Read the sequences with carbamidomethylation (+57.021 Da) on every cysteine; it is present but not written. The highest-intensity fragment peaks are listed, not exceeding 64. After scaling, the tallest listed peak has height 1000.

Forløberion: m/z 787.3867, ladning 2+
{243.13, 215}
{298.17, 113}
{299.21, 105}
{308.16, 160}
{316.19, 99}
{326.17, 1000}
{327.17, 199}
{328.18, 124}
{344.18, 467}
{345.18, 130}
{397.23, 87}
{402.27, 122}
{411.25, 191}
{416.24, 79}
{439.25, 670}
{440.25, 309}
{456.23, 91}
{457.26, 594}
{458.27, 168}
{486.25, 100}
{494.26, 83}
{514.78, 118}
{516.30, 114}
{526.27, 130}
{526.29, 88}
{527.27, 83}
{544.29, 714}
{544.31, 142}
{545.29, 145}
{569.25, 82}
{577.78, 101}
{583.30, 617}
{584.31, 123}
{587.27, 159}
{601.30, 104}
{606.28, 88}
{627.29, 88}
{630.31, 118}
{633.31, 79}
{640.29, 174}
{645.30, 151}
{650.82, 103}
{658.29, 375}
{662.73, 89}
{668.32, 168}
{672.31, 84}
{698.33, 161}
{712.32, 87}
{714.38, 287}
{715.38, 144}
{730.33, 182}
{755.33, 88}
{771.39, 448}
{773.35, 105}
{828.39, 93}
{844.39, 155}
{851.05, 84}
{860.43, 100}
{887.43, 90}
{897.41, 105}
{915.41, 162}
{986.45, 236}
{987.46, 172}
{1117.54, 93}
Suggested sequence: [Acetyl]-AETLSGLGDSGAAGAAAL (very high)
PTMs: acetylation on the N-terminus | Chemical formula: C65H108N18O27 | Calculated mass: 1572.7631 Da | Intensity explained: 50% | Bond coverage: 6 of 17 | Species: Homo sapiens
Identified fragments: y5 at 402.27, y11 at 860.43, y14 +SGL at 1117.54, b2 +[Acetyl]-AE at 243.13, b3 +T at 344.18, b4 +L at 457.26, b7 +SGL at 714.38, b8 +G at 771.39, b3-18 at 326.17, b4-18 at 439.25, b5-18 at 526.27, a3 at 316.19, a5 at 516.30, y7 or b5 at 544.29, b6-18 or y8-18 at 583.30, b6 or y8 at 601.30, b4 isotope at 458.27, b7 isotope at 715.38

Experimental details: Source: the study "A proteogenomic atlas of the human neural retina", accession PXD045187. Organism: Homo sapiens. Conditions of this sample: material: neural retina; clinical group: healthy (no visual impairment). Digestion was done with chymotrypsin. MS/MS acquired on timsTOF Pro 2. MS2 resolution: low (0.5 m/z tolerance).